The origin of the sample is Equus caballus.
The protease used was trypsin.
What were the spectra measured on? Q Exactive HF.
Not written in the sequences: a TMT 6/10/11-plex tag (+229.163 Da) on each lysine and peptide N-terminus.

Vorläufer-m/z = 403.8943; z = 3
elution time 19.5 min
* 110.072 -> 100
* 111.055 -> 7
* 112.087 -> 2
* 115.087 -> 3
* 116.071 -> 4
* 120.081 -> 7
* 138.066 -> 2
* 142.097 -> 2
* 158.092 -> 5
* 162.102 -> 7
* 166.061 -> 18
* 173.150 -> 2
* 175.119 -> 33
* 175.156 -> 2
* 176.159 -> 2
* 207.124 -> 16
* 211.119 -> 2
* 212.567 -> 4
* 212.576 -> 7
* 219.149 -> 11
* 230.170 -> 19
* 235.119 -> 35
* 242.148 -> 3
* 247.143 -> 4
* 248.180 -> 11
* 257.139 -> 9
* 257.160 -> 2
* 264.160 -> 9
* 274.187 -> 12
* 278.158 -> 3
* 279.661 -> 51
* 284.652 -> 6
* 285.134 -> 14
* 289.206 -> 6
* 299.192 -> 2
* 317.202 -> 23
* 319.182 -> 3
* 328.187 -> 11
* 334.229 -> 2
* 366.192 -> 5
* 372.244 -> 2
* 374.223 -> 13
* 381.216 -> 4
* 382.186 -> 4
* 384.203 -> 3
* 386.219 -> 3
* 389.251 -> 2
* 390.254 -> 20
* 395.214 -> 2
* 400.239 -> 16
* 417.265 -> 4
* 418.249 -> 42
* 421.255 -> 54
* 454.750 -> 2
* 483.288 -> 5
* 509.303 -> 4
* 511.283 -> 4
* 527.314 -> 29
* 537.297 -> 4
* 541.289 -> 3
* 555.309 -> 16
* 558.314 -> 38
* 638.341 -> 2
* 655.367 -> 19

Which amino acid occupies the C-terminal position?
Arginine, written R.

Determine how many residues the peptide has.
It contains 8 residues.

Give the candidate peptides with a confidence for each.
  STHPHFVR - 99%

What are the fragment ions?
110.072 is Imm-H | 112.087 is Imm-R-NH3 | 120.081 is Imm-F | 158.092 is y1-NH3 | 175.119 is y1 | 207.124 is int(HP-CO) | 219.149 is int(FV-CO) | 230.170 is cleaved tag | 235.119 is int(HP) | 247.143 is int(FV) | 257.139 is int(HF-CO) | 257.160 is y2-NH3 | 274.187 is y2 | 278.158 is b3 2+ | 279.661 is y4 2+ | 285.134 is int(HF) | 289.206 is a1 | 317.202 is b1 | 328.187 is y5 2+ | 382.186 is int(PHF) | 384.203 is int(HFV) | 390.254 is a2 | 395.214 is b5 2+ | 400.239 is b2-H2O | 418.249 is b2 | 421.255 is y3 | 527.314 is a3 | 537.297 is b3-H2O | 541.289 is y4-NH3 | 555.309 is b3 | 558.314 is y4 | 638.341 is y5-NH3 | 655.367 is y5

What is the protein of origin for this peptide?
Myosin-2 (MYH2, Q8MJV1), residues 666 to 673 (other genes whose proteins hold it: 2).

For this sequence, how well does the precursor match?
The expected m/z is 403.8945, making the error -0.5 ppm.

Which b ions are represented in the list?
b1, b2, b3 and b5.

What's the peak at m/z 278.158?
m/z 278.158 is due to b3 2+, that is, the first 3 residues (STH), charge 2+.